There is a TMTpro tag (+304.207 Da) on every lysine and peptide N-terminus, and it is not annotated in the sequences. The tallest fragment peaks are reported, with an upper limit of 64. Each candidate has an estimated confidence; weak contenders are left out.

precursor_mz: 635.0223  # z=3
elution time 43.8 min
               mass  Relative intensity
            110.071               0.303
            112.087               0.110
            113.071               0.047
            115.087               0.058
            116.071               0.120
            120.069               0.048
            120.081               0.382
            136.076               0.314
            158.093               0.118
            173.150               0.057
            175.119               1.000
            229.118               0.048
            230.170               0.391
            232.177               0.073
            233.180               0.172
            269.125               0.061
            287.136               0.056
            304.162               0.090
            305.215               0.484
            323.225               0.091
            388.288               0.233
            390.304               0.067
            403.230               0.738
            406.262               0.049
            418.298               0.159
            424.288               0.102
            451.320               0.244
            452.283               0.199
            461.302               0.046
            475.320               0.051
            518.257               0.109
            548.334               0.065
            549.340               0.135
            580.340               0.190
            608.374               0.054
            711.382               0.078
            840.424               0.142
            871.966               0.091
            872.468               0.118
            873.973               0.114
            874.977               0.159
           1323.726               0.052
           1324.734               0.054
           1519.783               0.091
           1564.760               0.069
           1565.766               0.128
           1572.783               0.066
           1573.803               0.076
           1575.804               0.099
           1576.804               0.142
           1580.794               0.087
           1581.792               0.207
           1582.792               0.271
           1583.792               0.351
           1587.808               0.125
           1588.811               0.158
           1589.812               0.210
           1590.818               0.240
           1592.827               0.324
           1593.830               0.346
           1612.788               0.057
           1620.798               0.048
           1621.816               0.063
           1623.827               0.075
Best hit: FQMELKDVER, 0.99
Mods: only the fixed ones
Calculated mass: 1902.0530 Da
Protein match: DNA repair protein RAD50 (RAD50, Q92878)
Organism: Homo sapiens
Marked peaks: 175.119 = y1 | 403.230 = y3 | 305.215 = whole tag | 120.081 = imm(F) | 452.283 = b1 | 580.340 = b2 | 840.424 = b4 | 158.093 = y1-17 | 112.087 = imm(R-17) | 518.257 = y4 | 424.288 = a1 | 304.162 = y2 | 711.382 = b3 | 287.136 = y2-17 | 1324.734 = y8 isotope | 1323.726 = y8

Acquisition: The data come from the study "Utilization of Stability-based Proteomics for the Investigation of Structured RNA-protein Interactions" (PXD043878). The analysed material came from Homo sapiens. The sample: strain: LNCaP; material: nuclear lysate. Enzyme: trypsin. Spectra were acquired by HCD fragmentation; the instrument was Orbitrap Exploris 480.